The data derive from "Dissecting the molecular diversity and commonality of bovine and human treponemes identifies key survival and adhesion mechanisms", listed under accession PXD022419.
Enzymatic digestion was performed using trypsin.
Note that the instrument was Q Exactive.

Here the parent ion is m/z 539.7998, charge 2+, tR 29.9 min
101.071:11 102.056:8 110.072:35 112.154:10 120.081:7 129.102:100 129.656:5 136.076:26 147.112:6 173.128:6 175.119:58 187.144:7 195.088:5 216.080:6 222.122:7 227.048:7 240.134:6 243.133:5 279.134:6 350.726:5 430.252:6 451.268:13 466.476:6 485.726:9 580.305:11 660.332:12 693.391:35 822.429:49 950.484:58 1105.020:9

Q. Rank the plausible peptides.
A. KQELEYLR
How sure: 0.99

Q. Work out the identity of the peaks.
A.
m/z 175.119: y1
m/z 451.268: y3
m/z 580.305: y4
m/z 693.391: y5
m/z 822.429: y6
m/z 950.484: y7
m/z 240.134: b2-NH3
m/z 243.133: internal EL
m/z 101.071: Q immonium
m/z 102.056: E immonium
m/z 136.076: Y immonium